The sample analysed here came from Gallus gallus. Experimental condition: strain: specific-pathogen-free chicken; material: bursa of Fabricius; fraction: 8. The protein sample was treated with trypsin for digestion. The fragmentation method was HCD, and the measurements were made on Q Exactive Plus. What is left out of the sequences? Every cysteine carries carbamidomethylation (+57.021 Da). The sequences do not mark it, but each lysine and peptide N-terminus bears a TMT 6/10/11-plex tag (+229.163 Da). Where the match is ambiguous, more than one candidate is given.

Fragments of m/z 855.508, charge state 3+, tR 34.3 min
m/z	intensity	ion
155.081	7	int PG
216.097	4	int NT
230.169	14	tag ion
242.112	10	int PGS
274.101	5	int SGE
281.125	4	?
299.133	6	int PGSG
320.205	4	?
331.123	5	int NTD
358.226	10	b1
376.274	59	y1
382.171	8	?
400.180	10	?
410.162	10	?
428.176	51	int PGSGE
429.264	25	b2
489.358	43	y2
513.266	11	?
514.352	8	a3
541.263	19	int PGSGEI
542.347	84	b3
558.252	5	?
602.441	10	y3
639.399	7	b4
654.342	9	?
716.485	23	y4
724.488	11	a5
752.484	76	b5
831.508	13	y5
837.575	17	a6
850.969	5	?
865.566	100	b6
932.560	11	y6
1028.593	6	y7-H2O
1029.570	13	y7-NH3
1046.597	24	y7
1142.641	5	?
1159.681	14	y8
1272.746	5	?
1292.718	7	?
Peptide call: QALPLIPGSGEIINTDNLIK
Certainty: 99%
Intensity explained: 89%; Bond coverage: 14 of 19; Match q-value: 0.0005; Source protein: ATP-binding cassette sub-family D member 3 (ABCD3, Q5F4B9); Protein positions: 423-442; Taxon: Gallus gallus; Neutral mass: 2563.502 Da; Order taken from the database: P7-I12